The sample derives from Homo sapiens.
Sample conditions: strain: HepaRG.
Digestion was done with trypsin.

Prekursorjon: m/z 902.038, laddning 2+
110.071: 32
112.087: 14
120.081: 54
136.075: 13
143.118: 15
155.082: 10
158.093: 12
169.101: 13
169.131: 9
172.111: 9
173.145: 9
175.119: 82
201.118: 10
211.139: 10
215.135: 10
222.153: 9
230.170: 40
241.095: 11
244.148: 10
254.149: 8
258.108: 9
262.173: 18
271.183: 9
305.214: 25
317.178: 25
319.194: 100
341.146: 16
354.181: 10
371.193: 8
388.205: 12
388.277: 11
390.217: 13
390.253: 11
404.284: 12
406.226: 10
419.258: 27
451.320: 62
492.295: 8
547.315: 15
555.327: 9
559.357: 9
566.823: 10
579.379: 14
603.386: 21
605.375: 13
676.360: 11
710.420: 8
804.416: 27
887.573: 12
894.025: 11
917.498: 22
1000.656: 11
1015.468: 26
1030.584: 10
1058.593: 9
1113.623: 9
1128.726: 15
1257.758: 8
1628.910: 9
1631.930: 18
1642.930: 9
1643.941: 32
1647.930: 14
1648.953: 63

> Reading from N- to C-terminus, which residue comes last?
Arginine, written R.

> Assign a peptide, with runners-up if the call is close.
(+304.21)-NQEQLLTLASILR
Chance of being right: 99%
Other contenders: nothing close

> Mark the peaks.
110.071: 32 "none"
112.087: 14 "imm(R-NH3)"
120.081: 54 "none"
136.075: 13 "none"
143.118: 15 "none"
155.082: 10 "none"
158.093: 12 "y1-NH3"
169.101: 13 "none"
169.131: 9 "none"
172.111: 9 "none"
173.145: 9 "none"
175.119: 82 "y1"
201.118: 10 "none"
211.139: 10 "none"
215.135: 10 "none"
222.153: 9 "none"
230.170: 40 "none"
241.095: 11 "none"
244.148: 10 "none"
254.149: 8 "none"
258.108: 9 "none"
262.173: 18 "none"
271.183: 9 "none"
305.214: 25 "intact tag"
317.178: 25 "none"
319.194: 100 "none"
341.146: 16 "none"
354.181: 10 "none"
371.193: 8 "none"
388.205: 12 "none"
388.277: 11 "none"
390.217: 13 "none"
390.253: 11 "none"
404.284: 12 "none"
406.226: 10 "none"
419.258: 27 "b1"
451.320: 62 "none"
492.295: 8 "none"
547.315: 15 "b2"
555.327: 9 "none"
559.357: 9 "y5"
566.823: 10 "none"
579.379: 14 "none"
603.386: 21 "none"
605.375: 13 "none"
676.360: 11 "b3"
710.420: 8 "none"
804.416: 27 "b4"
887.573: 12 "none"
894.025: 11 "none"
917.498: 22 "b5"
1000.656: 11 "none"
1015.468: 26 "none"
1030.584: 10 "b6"
1058.593: 9 "none"
1113.623: 9 "b7-H2O"
1128.726: 15 "none"
1257.758: 8 "none"
1628.910: 9 "none"
1631.930: 18 "none"
1642.930: 9 "none"
1643.941: 32 "none"
1647.930: 14 "none"
1648.953: 63 "none"

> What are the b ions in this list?
b1, b2, b3, b4, b5 and b6.

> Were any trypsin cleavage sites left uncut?
No site was missed.